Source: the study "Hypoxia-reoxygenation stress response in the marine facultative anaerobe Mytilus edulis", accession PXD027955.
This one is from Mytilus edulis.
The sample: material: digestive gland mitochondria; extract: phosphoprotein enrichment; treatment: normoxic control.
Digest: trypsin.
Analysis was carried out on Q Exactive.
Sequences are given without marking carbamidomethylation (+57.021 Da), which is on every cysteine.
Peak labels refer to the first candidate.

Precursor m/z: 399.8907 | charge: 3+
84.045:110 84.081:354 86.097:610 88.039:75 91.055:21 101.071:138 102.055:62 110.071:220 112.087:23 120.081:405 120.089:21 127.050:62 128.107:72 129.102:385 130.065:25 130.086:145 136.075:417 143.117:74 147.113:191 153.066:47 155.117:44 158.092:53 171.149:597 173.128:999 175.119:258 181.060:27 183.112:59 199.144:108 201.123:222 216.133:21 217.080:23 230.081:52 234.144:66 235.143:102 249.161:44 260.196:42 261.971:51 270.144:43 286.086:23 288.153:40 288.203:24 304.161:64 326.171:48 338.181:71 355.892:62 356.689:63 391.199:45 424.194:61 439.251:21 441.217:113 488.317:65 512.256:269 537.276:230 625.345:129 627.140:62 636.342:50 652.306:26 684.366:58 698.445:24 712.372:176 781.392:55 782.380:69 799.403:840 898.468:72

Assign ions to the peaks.
84.045  Imm-E-H2O
86.097  Imm-L/I
102.055  Imm-E
110.071  Imm-H
112.087  Imm-R-NH3
158.092  y1-NH3
171.149  a2
173.128  int VT-CO
175.119  y1
183.112  int VT-H2O
199.144  b2
201.123  int VT
270.144  int TVS-H2O
288.153  int TVS
304.161  y2
356.689  y6(2+)
391.199  y7-H2O(2+)
424.194  y3-NH3
441.217  y3
512.256  y4
625.345  y5
712.372  y6
781.392  y7-H2O
782.380  y7-NH3
799.403  y7
898.468  y8

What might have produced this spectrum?
VVTVSSLAHER (near certain)